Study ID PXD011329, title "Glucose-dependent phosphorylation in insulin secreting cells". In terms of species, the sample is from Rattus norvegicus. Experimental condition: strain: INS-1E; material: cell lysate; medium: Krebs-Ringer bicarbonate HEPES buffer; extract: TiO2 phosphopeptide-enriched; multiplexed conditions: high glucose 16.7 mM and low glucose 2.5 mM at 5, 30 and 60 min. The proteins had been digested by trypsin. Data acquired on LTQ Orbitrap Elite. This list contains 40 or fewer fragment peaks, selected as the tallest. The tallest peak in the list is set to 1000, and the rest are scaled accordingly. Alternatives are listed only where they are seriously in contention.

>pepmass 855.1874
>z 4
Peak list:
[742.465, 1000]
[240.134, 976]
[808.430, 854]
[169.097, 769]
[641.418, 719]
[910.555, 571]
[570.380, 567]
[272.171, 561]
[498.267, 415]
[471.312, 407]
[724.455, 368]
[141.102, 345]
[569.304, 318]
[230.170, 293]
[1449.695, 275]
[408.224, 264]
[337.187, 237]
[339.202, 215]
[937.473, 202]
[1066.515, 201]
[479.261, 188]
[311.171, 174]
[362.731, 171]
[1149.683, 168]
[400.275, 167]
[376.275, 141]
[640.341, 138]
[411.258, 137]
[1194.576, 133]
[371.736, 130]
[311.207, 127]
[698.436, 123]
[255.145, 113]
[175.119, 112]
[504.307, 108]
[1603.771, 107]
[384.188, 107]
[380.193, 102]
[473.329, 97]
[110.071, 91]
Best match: [+229.1629]-AVAVATPAPAAPAAVSAAAT[+79.9663]PSAQEEPAAAPEPR - moderate; [+229.1629]-AVAVATPAPAAPAAVS[+79.9663]AAATPSAQEEPAAAPEPR - very weak
Localization is not certain.
Protein: Serine and arginine repetitive matrix 1 (Srrm1, F7FND9)
Species: Rattus norvegicus
Measured neutral mass: 3416.720 Da
Assigned peaks for the leading candidate:
  175.119 y(1)
  272.171 y(2)
  498.267 y(4)
  569.304 y(5)
  640.341 y(6)
  808.430 y(8)
  937.473 y(9)
  1066.515 y(10)
  1194.576 y(11)
  1449.695 y(14)
  400.275 b(2)
  471.312 b(3)
  570.380 b(4)
  641.418 b(5)
  742.465 b(6)
  910.555 b(8)
  1149.683 b(11)
  255.145 y(2)-NH3
  384.188 y(3)-NH3
  1603.771 y(16)-H3PO4
  724.455 b(6)-H2O
  141.102 int(PA-CO)
  169.097 int(PA)
  240.134 int(APA)
  311.171 int(APAA)
  337.187 int(PAPA)
  339.202 int(PAAV)
  408.224 int(PAPAA)
  479.261 int(PAAPAA)
  230.170 intact tag